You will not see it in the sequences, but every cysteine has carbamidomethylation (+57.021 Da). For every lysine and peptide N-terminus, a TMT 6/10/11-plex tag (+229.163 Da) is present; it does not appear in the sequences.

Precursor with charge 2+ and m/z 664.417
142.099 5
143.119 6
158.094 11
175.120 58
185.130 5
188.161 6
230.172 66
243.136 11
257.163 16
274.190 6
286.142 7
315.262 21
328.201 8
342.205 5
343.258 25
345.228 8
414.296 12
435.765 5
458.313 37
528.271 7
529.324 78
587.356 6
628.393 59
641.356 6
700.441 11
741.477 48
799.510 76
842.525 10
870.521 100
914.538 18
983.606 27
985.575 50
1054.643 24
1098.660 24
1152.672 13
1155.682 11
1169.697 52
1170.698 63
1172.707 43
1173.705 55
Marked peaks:
158.09  y1-NH3
175.12  y1
185.13  internal-LA
230.17  intact tag
243.14  internal-LE
257.16  y2-NH3
274.19  y2
286.14  internal-ADV
315.26  a1
328.20  y3-NH3
342.21  internal-VLE
343.26  b1
345.23  y3
414.30  b2
458.31  y4
529.32  b3
587.36  y5
628.39  b4
700.44  y6
741.48  b5
799.51  y7
842.53  a6
870.52  b6
914.54  y8
983.61  b7
985.58  y9
1054.64  b8
Assignment: LADVLELAVR (0.99)
Calculated monoisotopic mass: 1326.8074 Da; Share of listed intensity explained: 73%; Bonds covered: 9 of 9; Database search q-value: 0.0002; Taxon: Desulfitobacterium hafniense; Neutral mass: 1326.819 Da; Order not shown by the fragments: none

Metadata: Species of origin: Desulfitobacterium hafniense DCB-2. Desulfitobacterium hafniense strain DCB-2 was grown in six conditions (pyruvate fermentation and five respiratory combinations of electron donors: pyruvate, lactate, H2; and acceptors: fumarate, the organohalide 3-chloro-4-hydroxyphenylacetate) to identify proteins linked to each energy metabolism. Triplicate cultures (18 samples) were split over two TMT10plex sets with a pooled bridge channel, each set fractionated into 12 OFF-Gel fractions. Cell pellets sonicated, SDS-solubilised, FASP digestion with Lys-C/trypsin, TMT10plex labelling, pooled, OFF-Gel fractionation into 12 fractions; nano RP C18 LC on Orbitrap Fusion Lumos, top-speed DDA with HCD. Protein cleavage by trypsin. Instrument used: Orbitrap Fusion Lumos. Fragmentation used: HCD.